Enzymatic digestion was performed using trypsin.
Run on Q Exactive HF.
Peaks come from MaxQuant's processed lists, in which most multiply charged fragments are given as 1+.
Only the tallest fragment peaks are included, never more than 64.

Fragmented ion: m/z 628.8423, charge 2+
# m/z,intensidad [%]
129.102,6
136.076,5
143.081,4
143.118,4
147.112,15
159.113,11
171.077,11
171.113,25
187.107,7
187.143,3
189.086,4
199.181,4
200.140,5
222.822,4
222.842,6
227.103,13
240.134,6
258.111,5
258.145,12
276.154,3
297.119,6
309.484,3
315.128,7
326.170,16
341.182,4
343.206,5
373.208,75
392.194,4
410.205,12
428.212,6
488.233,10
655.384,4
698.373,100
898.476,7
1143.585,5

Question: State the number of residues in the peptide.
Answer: A total of 12 residues.

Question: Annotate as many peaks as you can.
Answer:
147.112,y1
276.154,y2
373.208,y3
488.233,y4
698.373,y6
898.476,y8
1143.585,y11
171.113,b2
258.145,b3
129.102,y1-H2O
240.134,b3-H2O
341.182,b4-H2O
428.212,b5-H2O
143.118,a2
171.077,int(ST-H2O)
189.086,int(ST)
227.103,int(PE)
326.170,int(PID)

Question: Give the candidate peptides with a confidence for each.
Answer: IGSTSIPIDPEK
How sure: 0.99

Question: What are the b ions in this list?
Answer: b2 and b3.

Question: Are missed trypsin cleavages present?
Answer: No, none.

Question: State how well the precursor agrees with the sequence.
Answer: +3.2 ppm, based on a calculated m/z of 628.8403.